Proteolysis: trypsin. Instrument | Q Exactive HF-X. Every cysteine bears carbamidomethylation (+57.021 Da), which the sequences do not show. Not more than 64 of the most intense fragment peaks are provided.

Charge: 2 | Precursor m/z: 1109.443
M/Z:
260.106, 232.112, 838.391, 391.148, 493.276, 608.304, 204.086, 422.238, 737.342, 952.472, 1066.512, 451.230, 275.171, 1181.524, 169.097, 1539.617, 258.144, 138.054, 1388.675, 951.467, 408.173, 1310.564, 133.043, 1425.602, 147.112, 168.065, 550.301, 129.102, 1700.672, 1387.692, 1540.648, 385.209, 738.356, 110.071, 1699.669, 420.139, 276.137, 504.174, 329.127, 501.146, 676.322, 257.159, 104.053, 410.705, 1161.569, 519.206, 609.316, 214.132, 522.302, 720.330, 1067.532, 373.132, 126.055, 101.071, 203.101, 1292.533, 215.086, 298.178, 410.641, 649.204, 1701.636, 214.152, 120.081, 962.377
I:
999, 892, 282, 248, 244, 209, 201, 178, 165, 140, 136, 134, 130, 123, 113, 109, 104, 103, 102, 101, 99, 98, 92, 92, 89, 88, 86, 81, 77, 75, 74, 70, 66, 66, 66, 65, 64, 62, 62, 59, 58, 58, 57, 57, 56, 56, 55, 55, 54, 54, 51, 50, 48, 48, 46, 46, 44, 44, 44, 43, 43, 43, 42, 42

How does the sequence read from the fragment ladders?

The precursor at m/z 1109.443 with charge 2+ has a neutral mass of 2216.871 Da.

Here is the y series, read from the C-terminus and starting from water plus a proton (19.018):
y1 147.112: +128.094 = K
y2 275.171: +128.059 = Q
y3 422.238: +147.067 = F
y4 493.276: +71.038 = A
y5 608.304: +115.028 = D
y6 737.342: +129.038 = E
y7 838.391: +101.049 = T
y8 951.467: +113.076 = L/I
y9 1066.512: +115.045 = D
y10 1181.524: +115.012 = D
y11 1310.564: +129.040 = E
y12 1425.602: +115.038 = D
y14 1699.669: +274.067 = possibly C(+57.02) + N
Taking the last y ion from MH+ leaves 518.21 = unidentified residues

b series read N-terminus first; origin at a proton (1.007):
b2 260.106: +259.099 = possibly C(+57.02) + V, or M + Q
b3 391.148: +131.042 = M
b4 519.206: +128.058 = Q

That gives [gap 259.099]MQ[gap 274.067]DEDDLTEDAFQK; these steps do not settle the rest. I and L are not distinguished.

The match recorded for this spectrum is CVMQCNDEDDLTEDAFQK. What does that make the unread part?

- C(cam)V: calculated 259.099, observed 259.099
- C(cam)N: calculated 274.074, observed 274.067
The peptide's calculated mass is 2216.866 Da.

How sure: confident
Assignments: 101.071 Q immonium | 104.053 M immonium | 120.081 F immonium | 129.102 y1-H2O | 133.043 a1 | 147.112 y1 | 232.112 a2 | 257.159 y2-H2O | 258.144 y2-NH3 | 260.106 b2 | 275.171 y2 | 373.132 b3-H2O | 391.148 b3 | 422.238 y3 | 493.276 y4 | 519.206 b4 | 608.304 y5 | 720.330 y6-NH3 | 737.342 y6 | 838.391 y7 | 951.467 y8 | 1066.512 y9 | 1181.524 y10 | 1310.564 y11 | 1425.602 y12 | 1539.617 y13 | 1699.669 y14 | 1700.672 y14 M+1